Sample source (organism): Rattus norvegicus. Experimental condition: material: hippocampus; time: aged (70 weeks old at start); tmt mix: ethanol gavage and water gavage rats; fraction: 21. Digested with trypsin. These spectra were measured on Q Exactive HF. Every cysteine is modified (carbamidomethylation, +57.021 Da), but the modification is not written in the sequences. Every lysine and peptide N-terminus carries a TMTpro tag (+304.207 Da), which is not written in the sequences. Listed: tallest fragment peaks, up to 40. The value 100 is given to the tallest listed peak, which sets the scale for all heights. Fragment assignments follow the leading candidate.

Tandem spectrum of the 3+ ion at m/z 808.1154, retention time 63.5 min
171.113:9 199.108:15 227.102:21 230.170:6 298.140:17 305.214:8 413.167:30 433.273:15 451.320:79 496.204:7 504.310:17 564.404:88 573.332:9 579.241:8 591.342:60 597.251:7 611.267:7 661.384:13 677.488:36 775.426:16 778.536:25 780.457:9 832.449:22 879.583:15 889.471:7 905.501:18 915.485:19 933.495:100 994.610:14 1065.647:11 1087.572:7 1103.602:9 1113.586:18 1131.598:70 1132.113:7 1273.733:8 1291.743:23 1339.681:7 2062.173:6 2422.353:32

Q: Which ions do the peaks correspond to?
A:
* 451.320 = y1
* 564.404 = y2
* 677.488 = y3
* 778.536 = y4
* 879.583 = y5
* 994.610 = y6
* 1065.647 = y7
* 1291.743 = y9
* 433.273 = b1
* 504.310 = b2
* 591.342 = b3
* 775.426 = b5
* 832.449 = b6
* 933.495 = b7
* 1131.598 = b9
* 1273.733 = y9-18
* 573.332 = b3-18
* 915.485 = b7-18
* 1113.586 = b9-18
* 1339.681 = b11-18
* 905.501 = a7
* 1103.602 = a9
* 171.113 = TP-28 internal
* 199.108 = TP internal
* 227.102 = PE internal
* 298.140 = PEA internal
* 413.167 = PEAD internal
* 611.267 = PTPEAD internal
* 305.214 = intact tag

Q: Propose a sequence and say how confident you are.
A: QASPSGTPTPEADTTLLK, probability 99%

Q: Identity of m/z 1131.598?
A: Ion: b9. m/z: 1131.598. Corresponds to the first 9 residues (QASPSGTPT), charge 1+.

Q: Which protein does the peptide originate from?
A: GTP-binding protein REM 2 (Rem2, Q9WTY2), residues 25 to 42.

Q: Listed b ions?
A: b1, b2, b3, b5, b6, b7 and b9.